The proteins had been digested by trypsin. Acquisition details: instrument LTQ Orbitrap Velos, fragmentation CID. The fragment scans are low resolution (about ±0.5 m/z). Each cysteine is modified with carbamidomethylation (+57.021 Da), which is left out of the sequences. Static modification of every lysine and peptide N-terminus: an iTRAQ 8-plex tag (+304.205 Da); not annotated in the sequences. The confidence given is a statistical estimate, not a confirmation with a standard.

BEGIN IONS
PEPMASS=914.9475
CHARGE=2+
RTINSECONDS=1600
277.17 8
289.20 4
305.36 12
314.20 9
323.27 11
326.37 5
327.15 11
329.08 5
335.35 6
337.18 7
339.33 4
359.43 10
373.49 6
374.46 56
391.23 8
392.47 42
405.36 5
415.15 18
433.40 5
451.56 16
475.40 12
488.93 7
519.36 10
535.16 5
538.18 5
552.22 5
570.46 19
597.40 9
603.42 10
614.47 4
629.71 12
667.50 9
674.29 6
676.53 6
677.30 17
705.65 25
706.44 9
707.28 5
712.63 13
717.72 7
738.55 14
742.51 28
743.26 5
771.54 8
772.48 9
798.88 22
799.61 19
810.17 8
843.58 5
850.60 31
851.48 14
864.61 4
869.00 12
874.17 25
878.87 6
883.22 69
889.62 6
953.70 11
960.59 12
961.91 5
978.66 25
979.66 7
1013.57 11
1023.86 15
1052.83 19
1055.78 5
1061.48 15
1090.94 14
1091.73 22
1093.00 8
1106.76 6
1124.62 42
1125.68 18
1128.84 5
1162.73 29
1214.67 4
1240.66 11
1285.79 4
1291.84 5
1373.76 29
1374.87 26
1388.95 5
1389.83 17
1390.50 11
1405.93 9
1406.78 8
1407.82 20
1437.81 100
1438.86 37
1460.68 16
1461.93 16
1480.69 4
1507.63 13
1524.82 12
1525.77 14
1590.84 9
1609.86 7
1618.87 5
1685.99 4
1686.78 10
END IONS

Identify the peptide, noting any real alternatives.
SPTDTTALAEDM[+15.9949]TR
Assignment confidence: 0.99

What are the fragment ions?
392.47 -> b1 | 405.36 -> y3-H2O | 667.50 -> y5 | 705.65 -> b4 | 738.55 -> y6 | 851.48 -> y7 | 889.62 -> b6-H2O | 960.59 -> b7-H2O | 978.66 -> b7 | 979.66 -> b7+i | 1091.73 -> b8 | 1106.76 -> y10-H2O | 1124.62 -> y10 | 1125.68 -> y10+i | 1162.73 -> b9 | 1291.84 -> b10 | 1388.95 -> b11-H2O | 1437.81 -> y13 | 1438.86 -> y13+i

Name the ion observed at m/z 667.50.
Peak m/z 667.50 -> y5: the last 5 residues (EDMTR), charge 1+.